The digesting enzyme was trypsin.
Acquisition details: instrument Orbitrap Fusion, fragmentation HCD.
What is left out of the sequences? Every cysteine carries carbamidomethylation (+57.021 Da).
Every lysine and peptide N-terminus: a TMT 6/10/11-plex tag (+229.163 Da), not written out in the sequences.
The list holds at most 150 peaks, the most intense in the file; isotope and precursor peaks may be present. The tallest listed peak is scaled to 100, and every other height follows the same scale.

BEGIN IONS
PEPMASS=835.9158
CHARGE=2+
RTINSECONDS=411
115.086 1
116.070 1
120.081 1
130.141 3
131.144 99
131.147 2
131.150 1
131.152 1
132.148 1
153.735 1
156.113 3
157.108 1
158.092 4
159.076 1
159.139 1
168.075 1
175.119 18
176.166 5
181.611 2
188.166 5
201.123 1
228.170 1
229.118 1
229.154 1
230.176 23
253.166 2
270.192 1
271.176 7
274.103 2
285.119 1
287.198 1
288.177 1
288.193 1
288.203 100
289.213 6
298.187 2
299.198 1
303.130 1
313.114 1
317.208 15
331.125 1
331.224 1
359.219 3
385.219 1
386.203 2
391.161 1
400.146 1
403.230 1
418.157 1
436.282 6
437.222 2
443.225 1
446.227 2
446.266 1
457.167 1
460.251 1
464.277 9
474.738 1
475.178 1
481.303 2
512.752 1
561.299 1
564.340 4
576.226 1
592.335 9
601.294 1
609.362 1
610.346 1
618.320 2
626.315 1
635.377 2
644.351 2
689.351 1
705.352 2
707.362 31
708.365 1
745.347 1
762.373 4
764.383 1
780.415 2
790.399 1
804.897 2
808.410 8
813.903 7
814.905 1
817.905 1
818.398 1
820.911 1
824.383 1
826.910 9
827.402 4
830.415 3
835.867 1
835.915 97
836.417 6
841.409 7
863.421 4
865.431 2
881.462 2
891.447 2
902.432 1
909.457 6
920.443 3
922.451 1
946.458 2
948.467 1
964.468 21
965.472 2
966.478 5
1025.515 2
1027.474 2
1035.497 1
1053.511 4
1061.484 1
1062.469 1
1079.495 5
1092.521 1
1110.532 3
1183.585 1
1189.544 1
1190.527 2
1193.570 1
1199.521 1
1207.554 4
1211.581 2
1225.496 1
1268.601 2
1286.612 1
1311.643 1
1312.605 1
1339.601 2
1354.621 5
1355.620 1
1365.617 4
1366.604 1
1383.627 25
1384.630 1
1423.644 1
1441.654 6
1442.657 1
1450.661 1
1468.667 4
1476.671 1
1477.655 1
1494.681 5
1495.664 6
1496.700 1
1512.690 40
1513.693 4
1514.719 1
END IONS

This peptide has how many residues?
Number of residues: 14.

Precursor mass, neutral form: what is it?
1669.817 Da, obtained as 2 × (m/z − 1.00728).

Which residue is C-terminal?
Arginine, i.e. R.

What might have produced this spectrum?
SFQDTTGSGTGDLR
Assignment confidence: 99%

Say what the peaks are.
175.119 y1, 288.203 y2, 403.230 y3, 460.251 y4, 561.299 y5, 618.320 y6, 705.352 y7, 762.373 y8, 863.421 y9, 964.468 y10, 1079.495 y11, 1207.554 y12, 1354.621 y13, 317.208 b1, 464.277 b2, 592.335 b3, 707.362 b4, 808.410 b5, 909.457 b6, 966.478 b7, 1053.511 b8, 1110.532 b9, 1211.581 b10, 1268.601 b11, 1383.627 b12, 1496.700 b13, 157.108 y1-H2O, 158.092 y1-NH3, 270.192 y2-H2O, 271.176 y2-NH3, 385.219 y3-H2O, 386.203 y3-NH3, 443.225 y4-NH3, 601.294 y6-NH3, 745.347 y8-NH3, 946.458 y10-H2O, 1061.484 y11-H2O, 1062.469 y11-NH3, 1189.544 y12-H2O, 1190.527 y12-NH3, 446.266 b2-H2O, 689.351 b4-H2O, 790.399 b5-H2O, 891.447 b6-H2O, 948.467 b7-H2O, 1035.497 b8-H2O, 1092.521 b9-H2O, 1193.570 b10-H2O, 1365.617 b12-H2O, 436.282 a2, 564.340 a3, 881.462 a6, 1025.515 a8, 1183.585 a10, 1355.620 a12, 826.910 precursor-H2O^2, 835.915 precursor^2, 159.076 internal TG, 201.123 internal DL-CO, 229.118 internal DL, 274.103 internal TGD, 303.130 internal TGSG, 331.125 internal GTGD, 391.161 internal FQD, 120.081 Imm-F, 130.141 tag reporter, 131.144 tag reporter, 131.147 tag reporter, 131.150 tag reporter, 131.152 tag reporter, 708.365 b4 isotope, 836.417 precursor^2 isotope, 965.472 y10 isotope, 1384.630 b12 isotope

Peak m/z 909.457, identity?
Peak at m/z 909.457, assigned b6: the first 6 residues (SFQDTT), charge 1+.

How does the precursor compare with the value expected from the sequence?
The theoretical value, m/z 835.9128, yields a relative error of +3.6 ppm.

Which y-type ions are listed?
y1, y2, y3, y4, y5, y6, y7, y8, y9, y10, y11, y12 and y13.

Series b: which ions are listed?
b1, b2, b3, b4, b5, b6, b7, b8, b9, b10, b11, b12 and b13.